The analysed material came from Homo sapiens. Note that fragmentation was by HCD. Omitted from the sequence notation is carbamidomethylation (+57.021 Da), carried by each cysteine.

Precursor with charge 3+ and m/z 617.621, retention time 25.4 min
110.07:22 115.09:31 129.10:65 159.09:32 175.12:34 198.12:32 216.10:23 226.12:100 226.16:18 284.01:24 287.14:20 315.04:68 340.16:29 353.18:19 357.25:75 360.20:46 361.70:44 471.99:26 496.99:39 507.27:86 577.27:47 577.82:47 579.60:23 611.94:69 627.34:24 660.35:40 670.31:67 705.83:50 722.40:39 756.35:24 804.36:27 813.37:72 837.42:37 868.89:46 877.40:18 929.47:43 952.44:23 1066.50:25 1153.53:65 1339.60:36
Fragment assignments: 175.12 y1; 360.20 y3; 507.27 y4; 722.40 y6; 361.70 y6++; 837.42 y7; 952.44 y8; 1066.50 y9; 1153.53 y10; 577.27 y10++; 1339.60 y11; 670.31 y11++; 705.83 y12++; 756.35 y13++; 813.37 y14++; 877.40 y15++; 226.12 b2; 340.16 b3; 353.18 y6-NH3++; 804.36 y14-H2O++; 868.89 y15-NH3++; 198.12 a2; 611.94 precursor-NH3+++; 216.10 internal-NT; 287.14 internal-NTA; 159.09 imm. W
Best match: PQNTAWSNDDSKFGQR
Confidence in the match: 0.99
Other possibilities: none
PTMs: none
Formula: C78H115N25O28
Calculated mass: 1849.8343 Da
Matched intensity: 67%
Source protein: PIN2/TERF1-interacting telomerase inhibitor 1 (PINX1, Q96BK5)
Protein's organism: Homo sapiens
Observed mass: 1849.841 Da
Order not fixed by the main ion series: S11-K12, G14-Q15